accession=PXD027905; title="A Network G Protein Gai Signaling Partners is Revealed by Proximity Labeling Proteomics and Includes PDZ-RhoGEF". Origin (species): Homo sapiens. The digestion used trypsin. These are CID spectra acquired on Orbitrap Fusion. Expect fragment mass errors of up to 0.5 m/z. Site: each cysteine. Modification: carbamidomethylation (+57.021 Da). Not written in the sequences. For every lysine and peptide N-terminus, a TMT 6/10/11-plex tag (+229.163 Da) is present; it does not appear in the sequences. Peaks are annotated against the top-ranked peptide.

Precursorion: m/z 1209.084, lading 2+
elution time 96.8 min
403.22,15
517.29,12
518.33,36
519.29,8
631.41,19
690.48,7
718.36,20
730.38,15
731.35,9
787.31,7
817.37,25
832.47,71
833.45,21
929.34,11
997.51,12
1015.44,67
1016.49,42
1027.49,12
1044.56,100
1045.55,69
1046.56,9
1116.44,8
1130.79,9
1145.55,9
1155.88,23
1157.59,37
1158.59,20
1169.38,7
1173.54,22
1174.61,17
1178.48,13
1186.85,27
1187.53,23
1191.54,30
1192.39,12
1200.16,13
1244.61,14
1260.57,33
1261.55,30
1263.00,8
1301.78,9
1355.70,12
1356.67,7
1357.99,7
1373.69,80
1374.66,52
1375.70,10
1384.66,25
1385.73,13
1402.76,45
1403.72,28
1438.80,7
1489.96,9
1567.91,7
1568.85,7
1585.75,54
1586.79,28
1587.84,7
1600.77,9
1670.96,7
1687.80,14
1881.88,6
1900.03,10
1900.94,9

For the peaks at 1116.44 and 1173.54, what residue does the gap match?
It works out to 57.10, which fits glycine (G) (residue mass 57.02).

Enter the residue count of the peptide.
The peptide is 21 residues long.

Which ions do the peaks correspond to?
mz,ion
403.22,y3
517.29,b3
518.33,y4
519.29,y4 M+1
631.41,b4
690.48,a5
718.36,b5
730.38,y6
731.35,y6 M+1
817.37,y7
832.47,b6
833.45,b6 M+1
997.51,y9-18
1015.44,y9
1016.49,y9 M+1
1027.49,b8-17
1044.56,b8
1045.55,b8 M+1
1116.44,y10
1157.59,b9
1158.59,b9 M+1
1173.54,y11
1174.61,y11 M+1
1200.16,precursor-18^2
1244.61,b10
1260.57,y12
1261.55,y12 M+1
1301.78,b11
1355.70,y13-18
1373.69,y13
1374.66,y13 M+1
1384.66,b12-18
1402.76,b12
1403.72,b12 M+1
1567.91,y15-18
1568.85,y15-18 M+1
1585.75,y15
1586.79,y15 M+1
1600.77,b14
1670.96,b15-17
1687.80,b15
1881.88,b17-18
1900.03,b17

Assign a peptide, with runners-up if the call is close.
SLSNSNPDISGTPTSPDDEVR
Est. probability: 99%

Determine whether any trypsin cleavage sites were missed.
No missed cleavages.

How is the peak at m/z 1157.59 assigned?
The peak at m/z 1157.59 belongs to b9, i.e. the first 9 residues (SLSNSNPDI), charge 1+.

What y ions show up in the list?
y3, y4, y6, y7, y9, y10, y11, y12, y13 and y15.

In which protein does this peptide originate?
Dedicator of cytokinesis protein 7 (DOCK7, Q96N67), residues 896 to 916.